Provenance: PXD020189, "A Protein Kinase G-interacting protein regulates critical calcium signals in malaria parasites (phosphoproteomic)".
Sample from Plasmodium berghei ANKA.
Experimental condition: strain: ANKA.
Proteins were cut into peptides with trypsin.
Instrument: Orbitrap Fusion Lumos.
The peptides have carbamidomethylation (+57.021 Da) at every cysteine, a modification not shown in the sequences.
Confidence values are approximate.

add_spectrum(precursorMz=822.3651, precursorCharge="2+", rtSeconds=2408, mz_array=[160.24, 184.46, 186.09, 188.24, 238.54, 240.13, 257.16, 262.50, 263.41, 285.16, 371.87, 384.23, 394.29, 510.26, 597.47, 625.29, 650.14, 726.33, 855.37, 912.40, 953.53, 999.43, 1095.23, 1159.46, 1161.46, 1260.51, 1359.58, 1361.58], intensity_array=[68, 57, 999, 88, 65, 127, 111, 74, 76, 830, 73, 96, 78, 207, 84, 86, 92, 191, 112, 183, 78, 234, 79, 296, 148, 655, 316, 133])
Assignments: 510.26 is y4; 625.29 is y5 +D; 726.33 is y6 +T; 855.37 is y7 +E; 912.40 is y8 +G; 999.43 is y9 +S; 1159.46 is y10 +C; 1260.51 is y11 +T; 1359.58 is y12 +V; 186.09 is b2 +AN; 285.16 is b3 +V; 384.23 is b4 +V; 257.16 is a3
Call: ANVVTCSGETDSFEK
Probability correct: 99%
Modifications: only the fixed ones; Mass error: +0.7 ppm; Bonds covered: 10 of 14; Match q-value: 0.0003; Source protein: Uncharacterized protein (PBANKA_0804700, A0A509ANA5); Taxon: Plasmodium berghei; Observed mass: 1642.716 Da; Stretches of unproven order: A1-N2, S12-K15